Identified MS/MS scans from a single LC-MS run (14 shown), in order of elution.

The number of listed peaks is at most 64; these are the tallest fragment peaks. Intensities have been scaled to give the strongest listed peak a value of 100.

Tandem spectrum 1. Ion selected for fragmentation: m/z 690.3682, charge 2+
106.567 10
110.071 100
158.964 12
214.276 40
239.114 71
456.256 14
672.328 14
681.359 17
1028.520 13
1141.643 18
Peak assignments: 456.256 = y4, 672.328 = y6, 1028.520 = y9, 239.114 = b2, 681.359 = p-H2O²⁺, 110.071 = immonium H
Match: HTLDKISETHAK [0.90]
Modified residues: none
Calculated mass: 1378.7205 Da
Cleavages seen: 4 of 11

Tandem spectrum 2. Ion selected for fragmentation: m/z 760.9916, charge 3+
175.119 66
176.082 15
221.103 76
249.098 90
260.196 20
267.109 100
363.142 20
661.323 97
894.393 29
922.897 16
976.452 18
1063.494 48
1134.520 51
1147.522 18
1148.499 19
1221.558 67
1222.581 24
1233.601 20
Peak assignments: 175.119 = y1, 661.323 = y4, 976.452 = y7, 1063.494 = y8, 1134.520 = y9, 1221.558 = y10, 267.109 = b2, 249.098 = b2-H2O, 363.142 = b3-H2O
Match: EHNGGPNGC[Carbamidomethyl]HSASTVDYWHR [0.90]
Modified residues: carbamidomethylation on C9
Calculated mass: 2279.9515 Da
Cleavages seen: 7 of 19
From protein: lysozyme (DPMN_110550, A0A9D4KC82)

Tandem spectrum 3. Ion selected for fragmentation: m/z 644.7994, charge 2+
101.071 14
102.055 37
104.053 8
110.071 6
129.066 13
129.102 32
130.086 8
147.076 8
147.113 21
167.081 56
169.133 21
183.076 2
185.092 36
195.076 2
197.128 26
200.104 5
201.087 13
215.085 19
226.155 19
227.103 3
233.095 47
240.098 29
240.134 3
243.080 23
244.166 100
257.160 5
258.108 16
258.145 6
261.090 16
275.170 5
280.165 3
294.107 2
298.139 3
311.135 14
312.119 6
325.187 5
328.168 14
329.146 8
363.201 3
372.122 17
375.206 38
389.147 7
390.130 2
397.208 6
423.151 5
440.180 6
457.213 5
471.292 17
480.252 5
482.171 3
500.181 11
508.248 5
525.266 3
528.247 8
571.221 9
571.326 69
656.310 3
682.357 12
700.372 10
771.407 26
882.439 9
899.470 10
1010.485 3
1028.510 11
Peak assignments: 147.113 = y1, 244.166 = y2, 375.206 = y3, 571.326 = y5, 700.372 = y6, 771.407 = y7, 899.470 = y8, 1028.510 = y9, 261.090 = b2, 390.130 = b3, 129.102 = y1-H2O, 130.086 = y1-NH3, 226.155 = y2-H2O, 682.357 = y6-H2O, 882.439 = y8-NH3, 243.080 = b2-H2O, 372.122 = b3-H2O, 500.181 = b4-H2O, 571.221 = b5-H2O, 102.055 = a1, 233.095 = a2, 169.133 = internal PV-CO, 183.076 = internal AE-H2O, 197.128 = internal PV, 200.104 = internal QA, 201.087 = internal AE, 227.103 = internal EP, 240.098 = internal EQ-H2O, 258.108 = internal EQ, 298.139 = internal AEP, 311.135 = internal EQA-H2O, 328.168 = internal PVM, 329.146 = internal EQA, 389.147 = internal MEQ, 397.208 = internal AEPV, 457.213 = internal EPVM, 101.071 = immonium Q, 104.053 = immonium M
Match: EMEQAEPVMPK [0.99]
Modified residues: none
Calculated mass: 1287.5839 Da
Cleavages seen: 8 of 10
From protein: Filamin-A (DPMN_032751, A0A9D4RKE0)

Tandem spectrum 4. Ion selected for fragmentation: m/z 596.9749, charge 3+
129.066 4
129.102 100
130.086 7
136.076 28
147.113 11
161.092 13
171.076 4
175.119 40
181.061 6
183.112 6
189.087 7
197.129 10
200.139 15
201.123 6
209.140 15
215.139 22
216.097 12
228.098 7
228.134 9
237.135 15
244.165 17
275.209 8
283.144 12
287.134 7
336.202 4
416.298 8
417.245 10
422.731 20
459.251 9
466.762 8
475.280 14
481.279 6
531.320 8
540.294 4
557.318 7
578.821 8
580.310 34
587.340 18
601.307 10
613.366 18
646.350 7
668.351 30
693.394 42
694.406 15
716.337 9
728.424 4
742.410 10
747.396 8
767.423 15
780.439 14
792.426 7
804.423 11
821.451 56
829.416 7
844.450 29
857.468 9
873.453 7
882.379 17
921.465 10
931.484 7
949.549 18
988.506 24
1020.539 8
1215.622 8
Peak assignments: 175.119 = y1, 416.298 = y3, 531.320 = y4, 646.350 = y5, 747.396 = y6, 844.450 = y7, 422.731 = y7²⁺, 931.484 = y8, 988.506 = y9, 1215.622 = y11, 189.087 = b2, 200.139 = y3-NH3²⁺, 171.076 = b2-H2O, 228.098 = b3-H2O, 161.092 = a2, 287.134 = internal GTQ
Match: TSGTQVNLGSPTDDLKR [0.99]
Modified residues: none
Calculated mass: 1787.9014 Da
Cleavages seen: 10 of 16
From protein: Secreted protein (DPMN_052491, A0A9D4CLL1)

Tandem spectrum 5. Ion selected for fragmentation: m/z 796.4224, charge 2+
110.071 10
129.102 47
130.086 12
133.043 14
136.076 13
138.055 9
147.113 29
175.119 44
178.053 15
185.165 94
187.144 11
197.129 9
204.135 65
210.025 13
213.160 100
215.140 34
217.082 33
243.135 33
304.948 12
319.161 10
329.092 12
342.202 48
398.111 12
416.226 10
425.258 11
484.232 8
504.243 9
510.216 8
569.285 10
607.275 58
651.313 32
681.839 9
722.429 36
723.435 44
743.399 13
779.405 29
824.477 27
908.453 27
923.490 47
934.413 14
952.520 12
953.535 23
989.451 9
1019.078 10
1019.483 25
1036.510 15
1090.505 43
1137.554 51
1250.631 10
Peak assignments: 147.113 = y1, 204.135 = y2, 319.161 = y3, 504.243 = y5, 651.313 = y6, 779.405 = y7, 908.453 = y8, 1036.510 = y9, 1137.554 = y10, 569.285 = y10²⁺, 1250.631 = y11, 213.160 = b2, 342.202 = b3, 129.102 = y1-H2O, 130.086 = y1-NH3, 1019.483 = y9-NH3, 681.839 = y12-NH3²⁺, 185.165 = a2, 187.144 = internal LT-CO, 197.129 = internal LT-H2O, 215.140 = internal LT, 243.135 = internal LE
Match: VLELTQEKFNADGK [0.99]
Modified residues: none
Calculated mass: 1590.8253 Da
Cleavages seen: 11 of 13
From protein: Aminopeptidase (DPMN_188354, A0A9D4DQQ9)

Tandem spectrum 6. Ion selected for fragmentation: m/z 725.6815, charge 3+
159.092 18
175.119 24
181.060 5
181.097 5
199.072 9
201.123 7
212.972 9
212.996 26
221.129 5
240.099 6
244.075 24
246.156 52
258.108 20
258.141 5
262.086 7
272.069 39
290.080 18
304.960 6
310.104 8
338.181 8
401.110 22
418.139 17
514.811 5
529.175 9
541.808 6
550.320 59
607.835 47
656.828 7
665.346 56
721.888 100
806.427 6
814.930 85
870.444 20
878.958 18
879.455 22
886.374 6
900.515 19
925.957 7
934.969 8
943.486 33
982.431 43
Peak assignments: 175.119 = y1, 246.156 = y2, 550.320 = y10²⁺, 607.835 = y11²⁺, 665.346 = y12²⁺, 721.888 = y13²⁺, 814.930 = y14²⁺, 878.958 = y15²⁺, 943.486 = y16²⁺, 290.080 = b2, 541.808 = y10-NH3²⁺, 656.828 = y12-NH3²⁺, 870.444 = y15-NH3²⁺, 934.969 = y16-NH3²⁺, 272.069 = b2-H2O, 401.110 = b3-H2O, 529.175 = b4-H2O, 262.086 = a2, 240.099 = internal EQ-H2O, 258.108 = internal EQ, 418.139 = internal C[Carbamidomethyl]EQ, 159.092 = immonium W, 879.455 = y15²⁺ iso1
Match: EC[Carbamidomethyl]EQWLDDAGRAQLKEAR [0.99]
Modified residues: carbamidomethylation on C2
Calculated mass: 2174.0175 Da
Cleavages seen: 9 of 17
From protein: Uncharacterized protein (DPMN_026950, A0A9D4RET4)

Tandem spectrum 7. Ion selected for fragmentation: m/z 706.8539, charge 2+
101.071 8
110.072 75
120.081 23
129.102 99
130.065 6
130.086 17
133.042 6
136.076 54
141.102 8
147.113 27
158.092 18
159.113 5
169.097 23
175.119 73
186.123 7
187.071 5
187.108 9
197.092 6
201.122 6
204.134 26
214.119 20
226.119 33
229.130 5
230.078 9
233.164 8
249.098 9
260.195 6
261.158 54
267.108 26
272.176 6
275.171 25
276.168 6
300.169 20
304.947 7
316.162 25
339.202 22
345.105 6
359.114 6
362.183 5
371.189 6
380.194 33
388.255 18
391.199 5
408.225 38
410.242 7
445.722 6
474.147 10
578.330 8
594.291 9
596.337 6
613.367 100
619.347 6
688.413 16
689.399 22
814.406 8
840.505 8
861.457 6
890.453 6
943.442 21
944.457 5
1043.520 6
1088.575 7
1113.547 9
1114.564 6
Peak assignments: 147.113 = y1, 204.134 = y2, 275.171 = y3, 388.255 = y4, 613.367 = y6, 214.119 = b2, 129.102 = y1-H2O, 130.086 = y1-NH3, 187.108 = y2-NH3, 596.337 = y6-NH3, 197.092 = b2-NH3, 186.123 = a2, 339.202 = internal IPQ, 345.105 = internal NDD, 410.242 = internal PQLA, 474.147 = internal NDDE, 101.071 = immonium Q
Match: VNDDENIPQLAGK [0.99]
Modified residues: none
Calculated mass: 1411.6943 Da
Cleavages seen: 6 of 12
From protein: FAS1 domain-containing protein (DPMN_120420, A0A9D4GN94)

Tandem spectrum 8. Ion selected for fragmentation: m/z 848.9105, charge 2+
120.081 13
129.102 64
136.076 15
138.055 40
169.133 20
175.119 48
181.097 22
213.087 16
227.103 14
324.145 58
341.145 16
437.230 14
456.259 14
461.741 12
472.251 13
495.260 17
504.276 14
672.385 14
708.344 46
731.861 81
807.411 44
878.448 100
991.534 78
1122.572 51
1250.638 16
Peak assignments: 175.119 = y1, 708.344 = y6, 807.411 = y7, 878.448 = y8, 991.534 = y9, 1122.572 = y10, 1250.638 = y12, 731.861 = y14²⁺, 213.087 = internal PD, 341.145 = internal PDGA, 120.081 = immonium F
Match: FSPDGAMLAVC[Carbamidomethyl]TGSKR [0.99]
Modified residues: carbamidomethylation on C11
Calculated mass: 1695.8073 Da
Cleavages seen: 8 of 15
From protein: Actin-interacting protein 1 (DPMN_067176, A0A9D4BL51)

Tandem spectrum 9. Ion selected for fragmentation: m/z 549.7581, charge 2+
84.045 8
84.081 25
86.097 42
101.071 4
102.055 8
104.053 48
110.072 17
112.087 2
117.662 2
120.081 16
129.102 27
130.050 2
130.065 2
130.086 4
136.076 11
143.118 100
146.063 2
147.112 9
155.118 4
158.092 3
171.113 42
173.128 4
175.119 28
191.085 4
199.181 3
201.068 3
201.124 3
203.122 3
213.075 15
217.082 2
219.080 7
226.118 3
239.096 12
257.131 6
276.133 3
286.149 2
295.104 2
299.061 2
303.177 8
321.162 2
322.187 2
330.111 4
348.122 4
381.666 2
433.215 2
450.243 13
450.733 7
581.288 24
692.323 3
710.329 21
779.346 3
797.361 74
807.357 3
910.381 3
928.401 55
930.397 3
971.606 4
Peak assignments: 175.119 = y1, 303.177 = y2, 450.243 = y3, 581.288 = y4, 710.329 = y5, 797.361 = y6, 928.401 = y7, 171.113 = b2, 158.092 = y1-NH3, 286.149 = y2-NH3, 433.215 = y3-NH3, 692.323 = y5-H2O, 779.346 = y6-H2O, 143.118 = a2, 191.085 = internal MS-CO, 201.068 = internal MS-H2O, 217.082 = internal SE, 219.080 = internal MS, 276.133 = internal FQ, 330.111 = internal MSE-H2O, 348.122 = internal MSE, 84.045 = immonium E-H2O, 101.071 = immonium Q, 102.055 = immonium E, 104.053 = immonium M, 112.087 = immonium R-NH3, 120.081 = immonium F
Match: AVMSEMFQR [0.99]
Modified residues: none
Calculated mass: 1097.4998 Da
Cleavages seen: 7 of 8
From protein: Beta-glucuronidase (DPMN_007002, A0A9D4MWH5)

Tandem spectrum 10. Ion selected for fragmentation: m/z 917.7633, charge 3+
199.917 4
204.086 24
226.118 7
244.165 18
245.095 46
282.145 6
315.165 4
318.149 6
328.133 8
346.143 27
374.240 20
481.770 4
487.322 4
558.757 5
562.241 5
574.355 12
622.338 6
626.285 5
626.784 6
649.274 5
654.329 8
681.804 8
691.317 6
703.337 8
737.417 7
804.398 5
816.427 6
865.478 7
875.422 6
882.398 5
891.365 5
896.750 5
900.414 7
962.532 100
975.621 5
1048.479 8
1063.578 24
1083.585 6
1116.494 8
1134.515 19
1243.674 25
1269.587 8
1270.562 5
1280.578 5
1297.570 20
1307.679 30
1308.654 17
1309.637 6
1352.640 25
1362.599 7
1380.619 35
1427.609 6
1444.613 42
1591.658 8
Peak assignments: 374.240 = y3, 487.322 = y4, 244.165 = y4²⁺, 574.355 = y5, 737.417 = y6, 865.478 = y8, 962.532 = y9, 481.770 = y9²⁺, 1063.578 = y10, 1307.679 = y12, 654.329 = y12²⁺, 900.414 = b8, 1134.515 = b10, 1297.570 = b11, 1444.613 = b12, 1243.674 = y12-CH4SO, 622.338 = y12-CH4SO²⁺, 882.398 = b8-H2O, 1116.494 = b10-H2O, 558.757 = b10-H2O²⁺, 1380.619 = b12-CH4SO, 1269.587 = a11, 226.118 = internal PGA, 245.095 = internal M[Oxidation]P, 315.165 = internal SIN, 328.133 = internal PM[Oxidation]T-H2O, 346.143 = internal PM[Oxidation]T
Match: ENKGDRAEFSYM[Oxidation]PM[Oxidation]TPGAYSINIK [0.90]
Modified residues: oxidation on M12 and oxidation on M14
Calculated mass: 2750.2680 Da
Cleavages seen: 11 of 23
From protein: Filamin-A (DPMN_032751, A0A9D4RKE0)

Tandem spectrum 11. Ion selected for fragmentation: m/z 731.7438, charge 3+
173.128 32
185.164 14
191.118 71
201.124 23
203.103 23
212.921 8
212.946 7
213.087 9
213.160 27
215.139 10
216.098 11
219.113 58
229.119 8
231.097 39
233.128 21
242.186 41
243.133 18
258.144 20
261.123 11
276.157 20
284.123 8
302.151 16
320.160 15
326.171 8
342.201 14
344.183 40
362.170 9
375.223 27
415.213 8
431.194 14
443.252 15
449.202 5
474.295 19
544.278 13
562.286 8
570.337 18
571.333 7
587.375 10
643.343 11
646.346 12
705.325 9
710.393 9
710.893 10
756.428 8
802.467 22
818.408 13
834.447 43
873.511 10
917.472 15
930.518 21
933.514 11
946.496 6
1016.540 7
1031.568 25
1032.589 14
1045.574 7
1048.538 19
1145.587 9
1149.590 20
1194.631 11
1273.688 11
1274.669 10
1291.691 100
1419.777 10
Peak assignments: 276.157 = y2, 375.223 = y3, 474.295 = y4, 587.375 = y5, 802.467 = y7, 873.511 = y8, 930.518 = y9, 1031.568 = y10, 1194.631 = y11, 1291.691 = y12, 646.346 = y12²⁺, 1419.777 = y13, 710.393 = y13²⁺, 219.113 = b2, 320.160 = b3, 449.202 = b4, 562.286 = b5, 258.144 = y2-H2O, 1273.688 = y12-H2O, 1274.669 = y12-NH3, 302.151 = b3-H2O, 431.194 = b4-H2O, 544.278 = b5-H2O, 643.343 = b6-H2O, 756.428 = b7-H2O, 443.252 = b8-NH3²⁺, 191.118 = a2, 185.164 = internal LV-CO, 201.124 = internal VE-CO, 203.103 = internal TE-CO, 213.087 = internal TE-H2O, 213.160 = internal LV, 215.139 = internal EL-CO, 216.098 = internal SQ, 229.119 = internal VE, 231.097 = internal TE, 233.128 = internal PY-CO, 242.186 = internal LK, 243.133 = internal EL, 261.123 = internal PY, 326.171 = internal TEL-H2O, 342.201 = internal ELV, 344.183 = internal TEL, 362.170 = internal PYT, 710.893 = y13²⁺ iso1
Match: FATELVLKPYTGASQIVVEK [0.99]
Modified residues: none
Calculated mass: 2192.2093 Da
Cleavages seen: 15 of 19
From protein: Uncharacterized protein (DPMN_187041, A0A9D4I8P9)

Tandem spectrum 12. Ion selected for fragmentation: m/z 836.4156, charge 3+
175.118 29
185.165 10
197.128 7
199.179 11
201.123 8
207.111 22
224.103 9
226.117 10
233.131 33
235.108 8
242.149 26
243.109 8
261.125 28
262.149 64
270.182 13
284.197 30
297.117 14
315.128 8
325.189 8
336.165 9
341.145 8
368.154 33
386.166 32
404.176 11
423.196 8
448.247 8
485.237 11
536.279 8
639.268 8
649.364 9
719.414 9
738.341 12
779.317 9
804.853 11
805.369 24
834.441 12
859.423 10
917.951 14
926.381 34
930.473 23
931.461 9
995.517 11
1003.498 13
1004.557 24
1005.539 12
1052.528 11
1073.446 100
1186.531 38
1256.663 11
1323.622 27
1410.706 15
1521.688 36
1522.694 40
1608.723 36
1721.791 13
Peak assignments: 175.118 = y1, 262.149 = y2, 779.317 = y7, 926.381 = y8, 1073.446 = y9, 1186.531 = y10, 1521.688 = y13, 1608.723 = y14, 804.853 = y14²⁺, 1721.791 = y15, 917.951 = y16²⁺, 1052.528 = y19²⁺, 404.176 = b5, 315.128 = b4-H2O, 386.166 = b5-H2O, 485.237 = b6-H2O, 201.123 = internal IS, 242.149 = internal AVA, 270.182 = internal VAV, 284.197 = internal AVI, 336.165 = internal PTH, 423.196 = internal SPTH, 1522.694 = y13 iso1
Match: SGSTAVAVIISPTHIFFANC[Carbamidomethyl]GDSR [0.90]
Modified residues: carbamidomethylation on C20
Calculated mass: 2506.2275 Da
Cleavages seen: 11 of 23
From protein: PPM-type phosphatase domain-containing protein (DPMN_093680, A0A9D4L4B5)

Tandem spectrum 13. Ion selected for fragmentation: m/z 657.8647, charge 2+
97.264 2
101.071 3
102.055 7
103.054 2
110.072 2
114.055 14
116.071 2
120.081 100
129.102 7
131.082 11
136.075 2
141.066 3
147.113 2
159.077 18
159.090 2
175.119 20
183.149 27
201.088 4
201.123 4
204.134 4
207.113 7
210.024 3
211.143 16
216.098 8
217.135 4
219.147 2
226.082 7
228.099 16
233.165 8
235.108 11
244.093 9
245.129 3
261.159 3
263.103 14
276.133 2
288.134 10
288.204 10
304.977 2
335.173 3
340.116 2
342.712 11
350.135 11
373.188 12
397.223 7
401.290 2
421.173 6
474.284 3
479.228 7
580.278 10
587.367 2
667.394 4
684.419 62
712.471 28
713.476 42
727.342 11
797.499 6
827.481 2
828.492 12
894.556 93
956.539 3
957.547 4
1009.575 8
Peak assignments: 175.119 = y1, 288.204 = y2, 474.284 = y3, 587.367 = y4, 684.419 = y5, 342.712 = y5²⁺, 797.499 = y6, 894.556 = y7, 1009.575 = y8, 159.077 = b2, 421.173 = b4, 667.394 = y5-NH3, 141.066 = b2-H2O, 288.134 = b3-H2O, 131.082 = a2, 183.149 = internal PL-CO, 207.113 = internal SF-CO, 211.143 = internal PL, 235.108 = internal SF, 263.103 = internal FD, 350.135 = internal SFD, 397.223 = internal PLW, 120.081 = immonium F, 159.090 = immonium W
Match: ASFDPLPLWLR [0.99]
Modified residues: none
Calculated mass: 1313.7132 Da
Cleavages seen: 9 of 10

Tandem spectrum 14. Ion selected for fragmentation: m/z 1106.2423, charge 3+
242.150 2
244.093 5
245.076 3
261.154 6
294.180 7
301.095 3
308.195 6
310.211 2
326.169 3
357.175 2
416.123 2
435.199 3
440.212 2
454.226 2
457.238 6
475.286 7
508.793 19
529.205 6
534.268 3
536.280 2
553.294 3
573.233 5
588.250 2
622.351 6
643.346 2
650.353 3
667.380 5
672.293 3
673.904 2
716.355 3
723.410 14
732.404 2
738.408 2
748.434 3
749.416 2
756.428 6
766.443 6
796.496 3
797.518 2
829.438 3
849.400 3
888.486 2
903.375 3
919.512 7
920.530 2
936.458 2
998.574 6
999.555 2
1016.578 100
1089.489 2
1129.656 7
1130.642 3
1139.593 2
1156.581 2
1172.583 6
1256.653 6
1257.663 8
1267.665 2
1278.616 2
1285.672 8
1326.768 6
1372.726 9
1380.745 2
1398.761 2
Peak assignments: 261.154 = y3, 475.286 = y5, 622.351 = y6, 723.410 = y7, 919.512 = y9, 1016.578 = y10, 508.793 = y10²⁺, 1129.656 = y11, 1372.726 = y13, 242.150 = b2, 457.238 = b5, 667.380 = b7, 766.443 = b8, 1172.583 = b12, 1285.672 = b13, 1398.761 = b14, 998.574 = y10-H2O, 999.555 = y10-NH3, 440.212 = b5-NH3, 536.280 = b6-H2O, 650.353 = b7-NH3, 748.434 = b8-H2O, 749.416 = b8-NH3, 1267.665 = b13-H2O, 1380.745 = b14-H2O, 244.093 = internal DQ, 294.180 = internal PPV, 308.195 = internal LPP, 310.211 = internal PIV, 357.175 = internal IDQ, 454.226 = internal DQLP, 553.294 = internal PIVGGE, 643.346 = internal PPVTFT
Match: QIGGTPIVGGEYIIDC[Carbamidomethyl]GTIDQLPPVTFTLGGK [0.90]
Modified residues: carbamidomethylation on C16
Calculated mass: 3315.7061 Da
Cleavages seen: 15 of 31
From protein: Peptidase A1 domain-containing protein (DPMN_011432, A0A9D4S1U7)

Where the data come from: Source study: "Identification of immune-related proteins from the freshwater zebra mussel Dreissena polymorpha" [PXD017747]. Sample: Dreissena polymorpha. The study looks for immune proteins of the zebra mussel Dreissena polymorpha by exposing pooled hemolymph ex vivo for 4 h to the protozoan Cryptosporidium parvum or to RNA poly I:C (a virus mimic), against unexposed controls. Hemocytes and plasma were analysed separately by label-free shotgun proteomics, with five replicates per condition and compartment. Protease: trypsin. Measured on Q Exactive HF.